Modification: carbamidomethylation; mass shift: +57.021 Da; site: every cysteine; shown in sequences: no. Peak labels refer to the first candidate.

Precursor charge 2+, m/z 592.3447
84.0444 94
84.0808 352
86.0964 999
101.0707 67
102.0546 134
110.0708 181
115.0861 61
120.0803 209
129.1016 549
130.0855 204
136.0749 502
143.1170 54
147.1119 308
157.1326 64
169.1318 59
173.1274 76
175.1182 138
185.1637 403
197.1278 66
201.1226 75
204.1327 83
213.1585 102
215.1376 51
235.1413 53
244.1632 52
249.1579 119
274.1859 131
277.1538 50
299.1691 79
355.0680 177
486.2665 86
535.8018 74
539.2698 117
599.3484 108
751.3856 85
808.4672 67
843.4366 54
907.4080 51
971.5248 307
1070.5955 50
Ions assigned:
m/z 147.1119: y1
m/z 204.1327: y2
m/z 277.1538: y5^2
m/z 808.4672: y7
m/z 971.5248: y8
m/z 486.2665: y8^2
m/z 1070.5955: y9
m/z 535.8018: y9^2
m/z 213.1585: b2
m/z 129.1016: y1-H2O
m/z 130.0855: y1-NH3
m/z 185.1637: a2
m/z 84.0808: K-NH3 immonium
m/z 86.0964: L/I immonium
m/z 136.0749: Y immonium
Peptide candidates:
1) LVYVRVYSGK (very high)
Modifications: none
Formula: C56H90N14O14
Monoisotopic mass: 1182.6761 Da
Precursor error: -1.1 ppm
Bonds covered: 6 of 9
Measured neutral mass: 1182.675 Da
Order taken from the database: V4-R5, V6-S8

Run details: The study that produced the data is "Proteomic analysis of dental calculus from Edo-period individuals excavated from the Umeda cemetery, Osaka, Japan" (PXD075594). The sample: organism: Homo sapiens; material: dental calculus (archaeological). Digest: trypsin. These are HCD spectra acquired on Q Exactive Plus.